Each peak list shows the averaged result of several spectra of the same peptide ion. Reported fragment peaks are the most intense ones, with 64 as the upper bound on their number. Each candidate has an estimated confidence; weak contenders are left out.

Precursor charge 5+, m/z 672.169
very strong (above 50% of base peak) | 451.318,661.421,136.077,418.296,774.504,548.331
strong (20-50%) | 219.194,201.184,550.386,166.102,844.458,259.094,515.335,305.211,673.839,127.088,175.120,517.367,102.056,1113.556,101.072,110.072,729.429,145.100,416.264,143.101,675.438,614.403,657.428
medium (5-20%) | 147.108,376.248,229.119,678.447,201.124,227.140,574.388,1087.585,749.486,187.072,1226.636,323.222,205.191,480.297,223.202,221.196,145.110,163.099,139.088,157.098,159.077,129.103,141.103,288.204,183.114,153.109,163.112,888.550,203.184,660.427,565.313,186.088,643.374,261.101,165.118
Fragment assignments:
m/z 451.32: y1
m/z 550.39: y2
m/z 678.45: y3
m/z 749.49: y4
m/z 418.30: b1
m/z 517.37: b2
m/z 574.39: b3
m/z 675.44: b4
m/z 774.50: b5
m/z 888.55: b6
m/z 660.43: y3-H2O
m/z 661.42: y3-NH3
m/z 1226.64: y20-NH3 2+
m/z 657.43: b4-H2O
m/z 101.07: imm. Q
m/z 102.06: imm. E
m/z 136.08: imm. Y
m/z 305.21: tag ion
Ranked matches:
1. (+304.21)-LVGTVNAGEEVTLLQTDANTNYAQVK(+304.21) (confidence 90%)
Modified residues: an iTRAQ 8-plex tag on the N-terminus and an iTRAQ 8-plex tag on K26
Chemical formula: C132[13C]14H242N38[15N]2O49
Calculated monoisotopic mass: 3355.8085 Da
Protein match: Uncharacterized protein YgiM (ygiM, P0ADT8)

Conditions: The sample analysed here came from Escherichia coli. The technique used to fragment the peptides was HCD.